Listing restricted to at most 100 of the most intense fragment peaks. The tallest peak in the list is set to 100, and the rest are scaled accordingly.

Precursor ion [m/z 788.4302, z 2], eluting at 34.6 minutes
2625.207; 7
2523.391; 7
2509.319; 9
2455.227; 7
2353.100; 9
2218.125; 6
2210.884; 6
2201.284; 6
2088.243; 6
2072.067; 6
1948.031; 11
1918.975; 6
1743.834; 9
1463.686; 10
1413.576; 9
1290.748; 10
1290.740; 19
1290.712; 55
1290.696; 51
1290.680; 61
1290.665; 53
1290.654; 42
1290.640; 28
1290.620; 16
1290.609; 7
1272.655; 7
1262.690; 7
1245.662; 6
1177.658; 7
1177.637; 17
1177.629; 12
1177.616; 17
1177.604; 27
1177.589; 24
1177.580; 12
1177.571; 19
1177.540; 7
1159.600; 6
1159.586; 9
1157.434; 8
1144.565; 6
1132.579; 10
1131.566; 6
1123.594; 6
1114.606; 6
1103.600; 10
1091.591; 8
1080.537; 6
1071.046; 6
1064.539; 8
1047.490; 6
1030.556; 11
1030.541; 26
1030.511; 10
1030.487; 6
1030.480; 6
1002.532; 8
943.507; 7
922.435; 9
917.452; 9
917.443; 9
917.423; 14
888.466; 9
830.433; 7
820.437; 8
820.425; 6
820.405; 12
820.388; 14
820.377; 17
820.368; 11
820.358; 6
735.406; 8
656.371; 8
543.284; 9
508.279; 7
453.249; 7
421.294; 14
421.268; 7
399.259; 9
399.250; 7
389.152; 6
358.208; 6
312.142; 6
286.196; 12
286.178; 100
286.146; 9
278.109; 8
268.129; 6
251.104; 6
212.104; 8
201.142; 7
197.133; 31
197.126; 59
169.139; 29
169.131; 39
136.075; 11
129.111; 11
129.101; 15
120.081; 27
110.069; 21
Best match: IKEGDYNPLFIPVA
Match probability: 0.90
Modifications: none; Formula: C75H114N16O21; Calculated mass: 1574.8344 Da; Error: +7.2 ppm; Intensity explained: 22%; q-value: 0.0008; From protein: L-selectin (SELL, P14151); Neutral mass: 1574.846 Da; Residues whose order the peaks leave open: I1-D5, Y6-N7, P12-A14
Matched peaks: immonium F at 120.081, immonium Y at 136.075, y3 at 286.178, y4 at 399.259, b5 at 543.284, b13-17^2 at 735.406, b7 at 820.388, b8 at 917.443, a9 at 1002.532, b9 at 1030.511, y10-17 at 1131.566, b10-18 at 1159.586, b10 at 1177.589, a11 at 1262.690, b11-18 at 1272.655, b11 at 1290.680

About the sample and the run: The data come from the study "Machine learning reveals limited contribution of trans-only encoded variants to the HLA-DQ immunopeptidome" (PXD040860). organism=Homo sapiens. Conditions of this sample: run type: fraction series; strain: IHW09063; material: HLA-homozygous B lymphoblastoid cells; medium: RPMI with 15% fetal bovine serum and sodium pyruvate; extract: HLA-DQ-bound peptides (SPVL3 antibody affinity eluate); fraction: RP-HPLC fraction 25. No digest: the peptides were measured without adding a protease. Instrument | TripleTOF 5600.